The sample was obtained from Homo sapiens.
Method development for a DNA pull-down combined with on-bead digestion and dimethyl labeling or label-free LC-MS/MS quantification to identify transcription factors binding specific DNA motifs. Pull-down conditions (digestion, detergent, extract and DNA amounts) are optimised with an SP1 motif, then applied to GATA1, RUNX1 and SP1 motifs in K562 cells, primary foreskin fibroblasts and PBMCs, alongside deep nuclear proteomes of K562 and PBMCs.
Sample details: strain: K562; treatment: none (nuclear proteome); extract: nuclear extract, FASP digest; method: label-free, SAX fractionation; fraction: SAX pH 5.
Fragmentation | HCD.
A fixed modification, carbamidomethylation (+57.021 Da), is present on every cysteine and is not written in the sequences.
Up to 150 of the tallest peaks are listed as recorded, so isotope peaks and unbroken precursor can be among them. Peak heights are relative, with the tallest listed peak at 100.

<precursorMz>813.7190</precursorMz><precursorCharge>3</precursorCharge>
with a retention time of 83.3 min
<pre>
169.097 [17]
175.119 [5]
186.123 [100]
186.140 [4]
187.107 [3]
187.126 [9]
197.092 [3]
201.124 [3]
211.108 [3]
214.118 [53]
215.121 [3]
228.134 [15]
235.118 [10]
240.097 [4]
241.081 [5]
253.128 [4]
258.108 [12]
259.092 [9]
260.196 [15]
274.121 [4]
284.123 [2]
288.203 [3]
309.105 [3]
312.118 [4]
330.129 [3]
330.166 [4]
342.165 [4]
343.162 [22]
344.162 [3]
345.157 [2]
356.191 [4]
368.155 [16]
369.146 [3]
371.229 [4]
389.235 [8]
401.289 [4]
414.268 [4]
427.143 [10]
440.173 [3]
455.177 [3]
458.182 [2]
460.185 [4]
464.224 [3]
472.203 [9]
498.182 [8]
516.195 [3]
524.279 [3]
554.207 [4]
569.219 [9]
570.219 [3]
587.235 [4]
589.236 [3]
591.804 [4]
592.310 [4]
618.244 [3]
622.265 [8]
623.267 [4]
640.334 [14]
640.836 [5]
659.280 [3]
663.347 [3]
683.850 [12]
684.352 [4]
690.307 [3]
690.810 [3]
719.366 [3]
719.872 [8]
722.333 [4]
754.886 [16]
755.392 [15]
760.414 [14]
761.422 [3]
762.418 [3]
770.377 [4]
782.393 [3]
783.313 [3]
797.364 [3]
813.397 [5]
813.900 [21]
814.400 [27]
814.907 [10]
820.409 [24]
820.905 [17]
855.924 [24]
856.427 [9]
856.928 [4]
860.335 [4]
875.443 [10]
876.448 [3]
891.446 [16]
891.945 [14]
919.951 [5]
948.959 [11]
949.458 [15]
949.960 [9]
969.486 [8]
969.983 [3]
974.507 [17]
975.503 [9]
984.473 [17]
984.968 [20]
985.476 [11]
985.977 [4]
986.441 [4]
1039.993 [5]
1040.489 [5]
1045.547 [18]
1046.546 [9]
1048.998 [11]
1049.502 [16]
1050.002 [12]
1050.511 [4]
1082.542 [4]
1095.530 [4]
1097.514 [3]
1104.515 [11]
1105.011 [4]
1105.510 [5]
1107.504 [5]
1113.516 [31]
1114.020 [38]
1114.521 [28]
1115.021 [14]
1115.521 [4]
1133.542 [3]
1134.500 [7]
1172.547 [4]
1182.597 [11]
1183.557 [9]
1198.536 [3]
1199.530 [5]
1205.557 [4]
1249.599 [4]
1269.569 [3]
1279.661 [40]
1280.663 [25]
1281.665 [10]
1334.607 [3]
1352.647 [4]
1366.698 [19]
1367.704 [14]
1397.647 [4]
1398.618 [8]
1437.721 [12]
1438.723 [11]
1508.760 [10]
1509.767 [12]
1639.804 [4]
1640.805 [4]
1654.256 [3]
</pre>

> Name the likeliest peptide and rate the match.
NVEEADAAMAASPHAVDGNTVELK [confident]

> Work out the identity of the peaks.
a2+: 186.123
a2+ iso1: 187.126
b2-NH3+: 197.092
internal TV: 201.124
b2+: 214.118
b2+ iso1: 215.121
internal PH: 235.118
internal EE-H2O: 241.081
internal ADA: 258.108
internal EE: 259.092
y2+: 260.196
internal AAM: 274.121
internal EEA-H2O: 312.118
internal EEA: 330.129
internal TVE: 330.166
b3+: 343.162
b3+ iso1: 344.162
internal AAMA: 345.157
y3-H2O+: 371.229
y3+: 389.235
b4-NH3+: 455.177
b4+: 472.203
y11++: 591.804
y11++ iso1: 592.310
y12++: 640.334
y12++ iso1: 640.836
y13++: 683.850
y13++ iso1: 684.352
y14++: 719.366
y15++: 754.886
y15++ iso1: 755.392
y7+: 760.414
y7+ iso1: 761.422
y7+ iso2: 762.418
b8-NH3+: 783.313
y16++: 820.409
y16++ iso1: 820.905
y17++: 855.924
y17++ iso1: 856.427
y17++ iso2: 856.928
y8+: 875.443
y8+ iso1: 876.448
y18++: 891.446
y18++ iso1: 891.945
y19++: 948.959
y19++ iso1: 949.458
y19++ iso2: 949.960
y9+: 974.507
y9+ iso1: 975.503
y20++: 984.473
y20++ iso1: 984.968
y20++ iso2: 985.476
y20++ iso3: 985.977
y21-H2O++: 1039.993
y21-H2O++ iso1: 1040.489
y10+: 1045.547
y10+ iso1: 1046.546
y21++: 1048.998
y21++ iso1: 1049.502
y21++ iso2: 1050.002
y21++ iso3: 1050.511
y22-H2O++: 1104.515
y22-H2O++ iso1: 1105.011
y22-H2O++ iso2: 1105.510
y22++: 1113.516
y22++ iso1: 1114.020
y22++ iso2: 1114.521
y22++ iso3: 1115.021
y11+: 1182.597
y12+: 1279.661
y12+ iso1: 1280.663
y12+ iso2: 1281.665
y13+: 1366.698
y13+ iso1: 1367.704
y14+: 1437.721
y14+ iso1: 1438.723
y15+: 1508.760
y15+ iso1: 1509.767
y16+: 1639.804
y16+ iso1: 1640.805

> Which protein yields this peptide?
Heterogeneous nuclear ribonucleoprotein A0 (HNRNPA0, Q13151), residues 57 to 80.

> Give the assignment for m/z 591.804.
m/z 591.804 is identified as y11++, representing the last 11 residues (HAVDGNTVELK), charge 2+.

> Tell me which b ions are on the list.
b2, b3 and b4.

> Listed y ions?
y2, y3, y7, y8, y9, y10, y11, y12, y13, y14, y15, y16, y17, y18, y19, y20, y21 and y22.